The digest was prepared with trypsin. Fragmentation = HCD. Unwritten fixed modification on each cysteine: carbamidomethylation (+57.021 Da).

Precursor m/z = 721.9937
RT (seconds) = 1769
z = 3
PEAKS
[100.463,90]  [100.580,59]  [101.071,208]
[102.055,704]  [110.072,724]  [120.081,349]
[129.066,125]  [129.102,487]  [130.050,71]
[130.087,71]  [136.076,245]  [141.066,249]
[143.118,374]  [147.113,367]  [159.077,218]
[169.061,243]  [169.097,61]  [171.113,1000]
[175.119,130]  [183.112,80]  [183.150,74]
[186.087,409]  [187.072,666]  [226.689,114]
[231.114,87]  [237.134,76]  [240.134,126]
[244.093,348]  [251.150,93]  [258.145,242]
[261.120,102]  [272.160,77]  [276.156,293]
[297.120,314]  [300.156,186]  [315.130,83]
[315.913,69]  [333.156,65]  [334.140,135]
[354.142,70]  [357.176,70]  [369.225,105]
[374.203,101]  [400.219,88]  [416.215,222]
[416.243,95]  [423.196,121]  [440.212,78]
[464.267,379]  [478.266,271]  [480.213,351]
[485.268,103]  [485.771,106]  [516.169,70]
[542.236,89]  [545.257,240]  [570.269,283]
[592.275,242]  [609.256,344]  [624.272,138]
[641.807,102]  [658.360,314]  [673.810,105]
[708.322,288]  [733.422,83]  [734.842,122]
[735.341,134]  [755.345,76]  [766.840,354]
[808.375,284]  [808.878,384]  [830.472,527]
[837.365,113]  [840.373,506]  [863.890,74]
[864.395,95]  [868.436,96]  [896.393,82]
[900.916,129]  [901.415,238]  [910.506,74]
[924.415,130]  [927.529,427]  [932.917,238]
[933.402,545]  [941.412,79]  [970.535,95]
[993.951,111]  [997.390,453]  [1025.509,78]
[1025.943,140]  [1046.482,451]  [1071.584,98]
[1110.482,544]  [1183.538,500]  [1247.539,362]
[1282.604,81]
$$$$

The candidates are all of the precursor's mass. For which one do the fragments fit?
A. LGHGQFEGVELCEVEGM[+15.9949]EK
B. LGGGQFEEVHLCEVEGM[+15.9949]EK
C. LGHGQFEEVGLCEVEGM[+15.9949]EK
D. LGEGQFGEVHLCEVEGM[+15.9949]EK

Answer D: LGEGQFGEVHLCEVEGM[+15.9949]EK.

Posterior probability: 0.99
Assigned peaks:
147.11 → y1
276.16 → y2
423.20 → y3
480.21 → y4
609.26 → y5
708.32 → y6
837.37 → y7
997.39 → y8
1110.48 → y9
1247.54 → y10
624.27 → y10^2
673.81 → y11^2
766.84 → y13^2
840.37 → y14^2
932.92 → y16^2
1025.94 → y18^2
171.11 → b2
300.16 → b3
357.18 → b4
129.10 → y1-H2O
130.09 → y1-NH3
258.15 → y2-H2O
416.22 → y4-CH4SO
545.26 → y5-CH4SO
933.40 → y8-CH4SO
1046.48 → y9-CH4SO
1183.54 → y10-CH4SO
592.28 → y10-CH4SO^2
1282.60 → y11-CH4SO
641.81 → y11-CH4SO^2
734.84 → y13-CH4SO^2
808.38 → y14-CH4SO^2
900.92 → y16-CH4SO^2
993.95 → y18-CH4SO^2
143.12 → a2
272.16 → a3
244.09 → int. GEG
297.12 → int. EGQ-H2O
315.13 → int. EGQ
333.16 → int. GQF
334.14 → int. FGE
101.07 → immonium Q
102.06 → immonium E
110.07 → immonium H
120.08 → immonium F
735.34 → y13-CH4SO^2+i
808.88 → y14-CH4SO^2+i
901.42 → y16-CH4SO^2+i